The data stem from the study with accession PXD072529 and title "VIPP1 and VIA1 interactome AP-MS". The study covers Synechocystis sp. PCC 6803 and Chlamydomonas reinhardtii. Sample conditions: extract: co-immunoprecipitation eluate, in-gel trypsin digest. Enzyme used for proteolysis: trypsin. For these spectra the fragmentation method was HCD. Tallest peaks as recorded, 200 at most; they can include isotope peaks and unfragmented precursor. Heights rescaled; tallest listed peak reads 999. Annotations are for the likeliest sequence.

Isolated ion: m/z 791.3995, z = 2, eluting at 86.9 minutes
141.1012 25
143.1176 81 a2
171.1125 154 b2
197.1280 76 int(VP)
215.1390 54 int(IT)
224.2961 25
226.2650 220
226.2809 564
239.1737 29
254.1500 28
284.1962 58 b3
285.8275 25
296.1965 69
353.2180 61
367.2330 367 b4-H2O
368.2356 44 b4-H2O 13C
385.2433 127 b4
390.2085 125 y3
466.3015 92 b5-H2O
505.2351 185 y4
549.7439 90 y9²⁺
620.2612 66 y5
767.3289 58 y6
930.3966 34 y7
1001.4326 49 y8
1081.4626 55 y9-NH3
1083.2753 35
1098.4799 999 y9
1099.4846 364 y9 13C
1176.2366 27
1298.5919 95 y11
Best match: AVITVPAYFN(+0.98)DSQR - near certain
Modified residues: deamidation on N10
Calculated monoisotopic mass: 1580.7835 Da
Matched intensity: 74%
Cleavages seen: 10 of 13
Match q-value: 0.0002
Residues the ladder does not order: A1-V2, S12-R14